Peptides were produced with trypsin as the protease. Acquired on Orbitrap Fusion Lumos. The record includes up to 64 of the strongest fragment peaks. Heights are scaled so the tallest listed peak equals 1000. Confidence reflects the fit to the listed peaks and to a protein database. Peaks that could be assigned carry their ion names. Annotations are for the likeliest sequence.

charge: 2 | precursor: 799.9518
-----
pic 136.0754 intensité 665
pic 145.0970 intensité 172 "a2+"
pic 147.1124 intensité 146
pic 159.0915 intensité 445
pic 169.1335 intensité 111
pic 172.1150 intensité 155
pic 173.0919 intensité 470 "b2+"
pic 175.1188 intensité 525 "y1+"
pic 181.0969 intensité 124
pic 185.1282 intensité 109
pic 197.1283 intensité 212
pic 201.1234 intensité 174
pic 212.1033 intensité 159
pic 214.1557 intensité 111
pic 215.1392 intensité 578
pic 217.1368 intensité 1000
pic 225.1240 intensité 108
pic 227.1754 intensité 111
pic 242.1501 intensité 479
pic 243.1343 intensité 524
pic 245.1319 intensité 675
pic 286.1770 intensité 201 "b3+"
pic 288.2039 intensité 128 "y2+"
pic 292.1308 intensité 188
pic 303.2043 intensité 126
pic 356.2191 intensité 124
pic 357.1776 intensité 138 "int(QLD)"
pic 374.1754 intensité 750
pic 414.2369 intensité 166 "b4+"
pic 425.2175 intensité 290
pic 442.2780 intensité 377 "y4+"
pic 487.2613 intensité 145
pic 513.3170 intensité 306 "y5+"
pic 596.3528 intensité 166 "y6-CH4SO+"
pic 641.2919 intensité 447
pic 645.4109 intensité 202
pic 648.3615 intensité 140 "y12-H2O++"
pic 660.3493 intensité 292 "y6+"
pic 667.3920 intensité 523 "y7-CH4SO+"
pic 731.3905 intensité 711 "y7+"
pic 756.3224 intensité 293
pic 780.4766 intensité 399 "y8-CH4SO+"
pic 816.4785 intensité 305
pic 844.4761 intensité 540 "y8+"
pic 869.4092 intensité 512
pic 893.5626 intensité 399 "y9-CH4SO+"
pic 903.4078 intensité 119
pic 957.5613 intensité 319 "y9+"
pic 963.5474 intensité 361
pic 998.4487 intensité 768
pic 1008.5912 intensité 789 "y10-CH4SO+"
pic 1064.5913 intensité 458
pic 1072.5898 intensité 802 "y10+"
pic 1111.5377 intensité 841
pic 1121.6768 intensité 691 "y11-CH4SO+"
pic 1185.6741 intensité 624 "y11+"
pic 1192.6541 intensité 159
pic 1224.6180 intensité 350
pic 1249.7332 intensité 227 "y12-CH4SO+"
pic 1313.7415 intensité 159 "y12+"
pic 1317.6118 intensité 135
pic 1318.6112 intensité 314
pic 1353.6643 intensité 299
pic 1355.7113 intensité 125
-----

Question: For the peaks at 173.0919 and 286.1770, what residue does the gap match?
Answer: A difference of 113.0851 is observed; it matches leucine or isoleucine (L/I), residue mass 113.0841.

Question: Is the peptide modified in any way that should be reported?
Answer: Reportable modification: yes; oxidation on M10.

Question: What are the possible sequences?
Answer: TALQLDLLAM[Oxidation]APGLR - near certain

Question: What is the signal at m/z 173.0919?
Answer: The signal at m/z 173.0919 is annotated b2+: the first 2 residues (TA), charge 1+.